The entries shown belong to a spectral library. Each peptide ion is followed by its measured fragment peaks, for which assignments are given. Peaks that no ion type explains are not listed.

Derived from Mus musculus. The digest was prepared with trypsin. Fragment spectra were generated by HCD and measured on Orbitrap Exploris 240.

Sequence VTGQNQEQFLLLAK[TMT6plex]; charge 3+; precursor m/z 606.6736
447.306 (999) (y2)
560.388 (701) (y3)
120.079 (600) (imm F)
376.270 (471) (y1)
673.469 (370) (y4)
230.166 (171) (cleaved tag)
885.390 (138) (b8)
757.334 (93) (b7)
628.295 (84) (b6)
1032.455 (83) (b9)
199.177 (77) (int(LL-CO))
868.365 (69) (b8-NH3)
786.552 (58) (y5)
243.105 (53) (int(QN))
201.120 (52) (b2)
173.126 (51) (a2)
1015.431 (51) (b9-NH3)
740.308 (50) (b7-NH3)
611.268 (49) (b6-NH3)
500.238 (42) (b5)
386.197 (41) (b4)
372.146 (39) (int(NQE))
227.172 (35) (int(LL))
867.380 (35) (b8-H2O)
258.104 (35) (int(QE))
500.202 (35) (int(QNQE))
240.094 (29) (int(QE-H2O))
Match probability: 99%

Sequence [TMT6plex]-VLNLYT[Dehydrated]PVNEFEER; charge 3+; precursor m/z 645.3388
556.357 (999) (b3)
669.439 (552) (b4)
136.074 (539) (imm Y)
442.316 (269) (b2)
823.343 (261) (y6)
641.445 (210) (a4)
175.116 (193) (y1)
329.233 (191) (b1)
922.410 (168) (y7)
304.157 (167) (y2)
181.094 (142) (int(T[Dehydrated]P))
230.166 (141) (cleaved tag)
580.263 (139) (y4)
120.079 (98) (imm F)
528.362 (89) (a3)
709.303 (88) (y5)
806.317 (86) (y6-NH3)
832.499 (85) (b5)
301.239 (85) (a1)
691.292 (69) (y5-H2O)
286.146 (62) (y2-H2O)
1265.557 (58) (y10)
158.090 (56) (y1-NH3)
153.100 (54) (int(T[Dehydrated]P-CO))
244.089 (50) (int(NE))
1002.440 (50) (y8-NH3)
905.386 (47) (y7-NH3)
1019.460 (43) (y8)
805.331 (39) (y6-H2O)
Match probability: 90%

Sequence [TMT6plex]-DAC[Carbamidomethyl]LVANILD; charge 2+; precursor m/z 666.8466
689.337 (999) (b4)
576.256 (504) (b3)
788.404 (446) (b5)
973.481 (346) (b7)
859.440 (313) (b6)
661.344 (163) (a4)
186.085 (92) (int(AN))
945.483 (88) (a7)
230.166 (76) (cleaved tag)
548.262 (74) (a3)
760.411 (66) (a5)
345.192 (57) (b1)
247.125 (53) (y2)
200.136 (45) (int(NI-CO))
299.167 (38) (int(ANI))
831.447 (36) (a6)
228.130 (29) (int(NI))
158.090 (29) (int(AN-CO))
171.110 (28) (int(VA))
Match probability: 99%

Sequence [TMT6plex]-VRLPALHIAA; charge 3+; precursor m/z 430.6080
110.070 (999) (imm H)
879.584 (395) (b6)
440.296 (373) (b6++)
851.589 (302) (a6)
508.825 (269) (b7++)
383.755 (147) (b5++)
766.501 (138) (b5)
161.090 (70) (y2)
738.507 (53) (a5)
749.476 (50) (b5-NH3)
581.389 (44) (b3-NH3)
862.557 (41) (b6-NH3)
185.126 (34) (int(AL))
157.131 (28) (int(AL-CO))
243.170 (25) (b2++)
468.307 (22) (b2-NH3)
485.334 (20) (b2)
598.416 (11) (b3)
Match probability: 99%

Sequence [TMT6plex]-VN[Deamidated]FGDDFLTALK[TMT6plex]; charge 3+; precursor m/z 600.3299
878.396 (999) (b6)
489.351 (631) (y2)
120.079 (557) (imm F)
376.270 (556) (y1)
1025.460 (438) (b7)
661.435 (389) (y4)
444.259 (380) (b2)
560.387 (346) (y3)
230.166 (243) (cleaved tag)
329.233 (169) (b1)
Match probability: 99%